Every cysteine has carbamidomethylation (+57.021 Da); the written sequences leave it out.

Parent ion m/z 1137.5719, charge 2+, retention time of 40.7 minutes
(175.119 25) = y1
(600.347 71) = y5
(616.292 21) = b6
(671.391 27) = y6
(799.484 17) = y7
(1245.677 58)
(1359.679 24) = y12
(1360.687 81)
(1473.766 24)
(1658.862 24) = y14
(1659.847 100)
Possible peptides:
#1 TDKDGVWIDSQTEKAPNLTR [90%]
Modifications: none
Chemical formula: C97H156N28O35
Calculated mass: 2273.1288 Da
Explained intensity: 44%
Bond coverage: 6 of 19
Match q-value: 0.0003
Source protein: Uncharacterized protein (F6W70_09220, A0A4Y4B7N7)
Position in protein: 68-87
Order taken from the database: T1-V6, W7-I8, D9-E13, P16-T19

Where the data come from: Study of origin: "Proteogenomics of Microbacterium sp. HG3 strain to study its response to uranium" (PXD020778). Source organism: Microbacterium sp. The proteins had been digested by trypsin. Data acquired on Q Exactive HF.